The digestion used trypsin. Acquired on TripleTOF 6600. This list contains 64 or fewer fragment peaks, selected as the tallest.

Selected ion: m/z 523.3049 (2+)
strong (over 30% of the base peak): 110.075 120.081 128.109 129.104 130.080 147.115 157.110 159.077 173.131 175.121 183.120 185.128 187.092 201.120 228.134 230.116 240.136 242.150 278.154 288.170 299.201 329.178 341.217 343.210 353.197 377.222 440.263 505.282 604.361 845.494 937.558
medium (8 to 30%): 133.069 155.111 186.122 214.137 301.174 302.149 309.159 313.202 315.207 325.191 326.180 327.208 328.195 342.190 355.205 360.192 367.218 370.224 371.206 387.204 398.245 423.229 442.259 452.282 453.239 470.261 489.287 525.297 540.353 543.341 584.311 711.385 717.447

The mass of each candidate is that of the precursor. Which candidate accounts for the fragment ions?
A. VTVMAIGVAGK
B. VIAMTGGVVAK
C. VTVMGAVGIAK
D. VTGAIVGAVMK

VTGAIVGAVMK, listed as D.

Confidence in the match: very strong
Explained peaks: internal VGA = 228.134 | a2 = 173.131 | internal TGA = 230.116 | y6 = 604.361 | y2 = 278.154 | y5 = 505.282 | y1 = 147.115 | y3 = 377.222 | b3-H2O = 240.136 | y1-H2O = 129.104 | b4 = 329.178 | internal GAI = 242.150 | y9 = 845.494 | internal GAIV = 341.217 | b2 = 201.120 | y3-NH3 = 360.192 | b5 = 442.259